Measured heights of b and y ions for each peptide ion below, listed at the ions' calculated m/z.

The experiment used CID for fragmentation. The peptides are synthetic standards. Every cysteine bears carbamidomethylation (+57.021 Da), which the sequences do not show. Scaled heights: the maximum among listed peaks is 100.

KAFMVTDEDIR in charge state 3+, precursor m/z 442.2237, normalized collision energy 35
BEGIN PEAKS
175.119   26 <y1+>
200.139   3 <b2+>
239.628   2 <b4++>
266.640   2 <y4++>
288.203   42 <y2+>
289.162   31 <b5++>
324.153   42 <y5++>
339.686   67 <b6++>
347.208   10 <b3+>
374.677   99 <y6++>
397.199   28 <b7++>
403.230   35 <y3+>
424.211   95 <y7++>
461.721   22 <b8++>
478.248   40 <b4+>
489.732   4 <y8++>
519.234   14 <b9++>
532.273   39 <y4+>
563.266   6 <y9++>
575.776   11 <b10++>
577.317   100 <b5+>
598.784   16 <y10++>
647.299   45 <y5+>
678.364   18 <b6+>
748.347   33 <y6+>
793.391   3 <b7+>
END PEAKS

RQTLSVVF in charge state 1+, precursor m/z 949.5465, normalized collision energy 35
BEGIN PEAKS
285.167   2 <b2+>
386.215   3 <b3+>
499.299   5 <b4+>
564.339   1 <y5+>
586.331   11 <b5+>
685.399   24 <b6+>
784.468   100 <b7+>
END PEAKS

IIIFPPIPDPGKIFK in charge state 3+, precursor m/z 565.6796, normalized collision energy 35
BEGIN PEAKS
227.175   9 <b2+>
340.259   2 <b3+>
345.221   1 <y6++>
451.261   2 <y8++>
487.328   2 <b4+>
556.329   2 <y10++>
604.856   12 <y11++>
678.390   18 <y12++>
734.932   100 <y13++>
791.474   2 <y14++>
END PEAKS

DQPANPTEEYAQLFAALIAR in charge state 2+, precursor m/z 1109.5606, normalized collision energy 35
BEGIN PEAKS
359.240   3 <y3+>
412.183   2 <b4+>
472.324   5 <y4+>
526.226   6 <b5+>
537.327   1 <y10++>
543.361   3 <y5+>
614.398   8 <y6+>
761.467   11 <y7+>
798.425   1 <y14++>
846.951   4 <y15++>
853.369   4 <b8+>
874.551   6 <y8+>
903.973   2 <y16++>
939.491   11 <y17++>
982.411   4 <b9+>
988.018   100 <y18++>
1002.609   9 <y9+>
1052.047   3 <y19++>
1073.647   15 <y10+>
1145.475   3 <b10+>
1216.512   3 <b11+>
1236.710   5 <y11+>
1344.570   3 <b12+>
1365.753   8 <y12+>
1457.654   4 <b13+>
1494.795   3 <y13+>
1595.843   1 <y14+>
1604.723   4 <b14+>
1675.760   4 <b15+>
1692.896   23 <y15+>
1746.797   2 <b16+>
1806.938   4 <y16+>
1859.881   3 <b17+>
1975.028   2 <y18+>
END PEAKS

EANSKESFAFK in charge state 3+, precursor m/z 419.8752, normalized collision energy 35
BEGIN PEAKS
256.647   33 <y4++>
294.181   17 <y2+>
300.163   33 <y5++>
364.684   58 <y6++>
365.218   100 <y3+>
402.162   92 <b4+>
428.732   25 <y7++>
472.248   42 <y8++>
512.287   83 <y4+>
529.269   33 <y9++>
599.319   67 <y5+>
728.361   33 <y6+>
END PEAKS

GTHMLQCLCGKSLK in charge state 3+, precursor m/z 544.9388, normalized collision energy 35
BEGIN PEAKS
260.197   10 <y2+>
296.135   13 <b3+>
334.663   3 <b6++>
346.692   7 <y6++>
347.229   12 <y3+>
403.234   7 <y7++>
414.678   8 <b7++>
427.176   12 <b4+>
471.220   7 <b8++>
475.324   5 <y4+>
483.249   15 <y8++>
532.345   37 <y5+>
540.260   8 <b5+>
603.820   58 <y10++>
643.794   5 <b11++>
668.318   10 <b6+>
669.341   100 <y11++>
687.310   8 <b12++>
692.376   48 <y6+>
737.870   40 <y12++>
743.852   10 <b13++>
788.394   3 <y13++>
805.460   13 <y7+>
828.349   10 <b7+>
941.433   7 <b8+>
965.491   7 <y8+>
END PEAKS

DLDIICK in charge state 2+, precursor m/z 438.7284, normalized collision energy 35
BEGIN PEAKS
147.113   2 <y1+>
229.118   29 <b2+>
307.143   6 <y2+>
344.145   19 <b3+>
381.215   1 <y6++>
420.228   33 <y3+>
457.229   13 <b4+>
533.312   16 <y4+>
570.313   4 <b5+>
648.339   100 <y5+>
730.344   5 <b6+>
END PEAKS